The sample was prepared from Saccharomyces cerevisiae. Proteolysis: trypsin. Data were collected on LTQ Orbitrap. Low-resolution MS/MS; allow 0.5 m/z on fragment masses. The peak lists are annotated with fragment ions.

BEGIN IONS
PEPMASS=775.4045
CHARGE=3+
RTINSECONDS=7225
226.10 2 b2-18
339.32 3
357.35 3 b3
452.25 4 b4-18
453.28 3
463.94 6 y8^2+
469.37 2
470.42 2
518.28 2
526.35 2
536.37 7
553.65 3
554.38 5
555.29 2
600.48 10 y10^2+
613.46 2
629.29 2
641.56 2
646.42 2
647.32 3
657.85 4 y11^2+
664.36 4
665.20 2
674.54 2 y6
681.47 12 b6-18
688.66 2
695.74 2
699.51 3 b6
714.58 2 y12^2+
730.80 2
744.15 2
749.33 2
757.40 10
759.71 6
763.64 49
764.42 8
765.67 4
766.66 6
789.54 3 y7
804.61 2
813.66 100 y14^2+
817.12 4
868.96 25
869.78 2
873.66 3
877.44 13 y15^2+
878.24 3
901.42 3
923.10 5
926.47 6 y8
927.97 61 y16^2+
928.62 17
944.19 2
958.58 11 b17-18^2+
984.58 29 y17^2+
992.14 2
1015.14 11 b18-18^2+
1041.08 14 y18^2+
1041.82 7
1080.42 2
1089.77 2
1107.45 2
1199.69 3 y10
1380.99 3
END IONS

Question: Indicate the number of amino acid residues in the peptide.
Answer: Peptide length = 20 residues.

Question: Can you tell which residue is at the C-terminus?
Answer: It is lysine (K).

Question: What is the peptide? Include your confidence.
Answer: QDLLTQPTIDC[Carbamidomethyl]LHDLVALMK [99%]